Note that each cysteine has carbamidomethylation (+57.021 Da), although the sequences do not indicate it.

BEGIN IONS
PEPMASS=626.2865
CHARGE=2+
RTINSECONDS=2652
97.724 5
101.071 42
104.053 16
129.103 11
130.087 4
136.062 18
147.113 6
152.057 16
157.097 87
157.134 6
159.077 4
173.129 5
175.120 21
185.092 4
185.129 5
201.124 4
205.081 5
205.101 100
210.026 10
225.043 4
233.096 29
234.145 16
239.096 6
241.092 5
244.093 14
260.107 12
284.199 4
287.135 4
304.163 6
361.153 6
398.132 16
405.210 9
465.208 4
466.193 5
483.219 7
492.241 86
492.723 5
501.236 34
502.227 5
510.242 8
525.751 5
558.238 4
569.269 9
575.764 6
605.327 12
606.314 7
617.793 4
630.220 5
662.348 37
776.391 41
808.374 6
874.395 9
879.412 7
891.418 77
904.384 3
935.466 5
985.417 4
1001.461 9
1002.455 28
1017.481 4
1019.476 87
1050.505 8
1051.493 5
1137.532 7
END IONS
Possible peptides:
1. TMQDNGISTER (99%)
Modifications: none
Chemical formula: C48H82N16O21S
Theoretical neutral mass: 1250.5561 Da
Error: +1.9 ppm
Backbone bonds with an ion: 10 of 10
Precursor neutral mass: 1250.558 Da
Order taken from the database: none
Peak labels: y1 +R = 175.120, y2 +E = 304.163, y3 +T = 405.210, y4 +S = 492.241, y5 +I = 605.327, y6 +G = 662.348, y7 +N = 776.391, y8 +D = 891.418, y9 +Q = 1019.476, y9++ = 510.242, y10++ +M = 575.764, b2 +TM = 233.096, b3 +Q = 361.153, y2-NH3 = 287.135, y8-NH3 = 874.395, y9-H2O = 1001.461, y9-NH3 = 1002.455, y9-H2O++ = 501.236, b6-NH3 = 630.220, a2 = 205.101, int(IS-CO) = 173.129, int(IS) = 201.124, int(QD) = 244.093, int(MQ) = 260.107, immonium Q = 101.071, immonium M = 104.053

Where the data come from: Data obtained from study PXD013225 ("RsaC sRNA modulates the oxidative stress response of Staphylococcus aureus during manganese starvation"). Taxonomy: Staphylococcus aureus. The sample: material: cytoplasmic proteins; method: label-free nanoLC-MS/MS. Enzymatic digestion was performed using trypsin.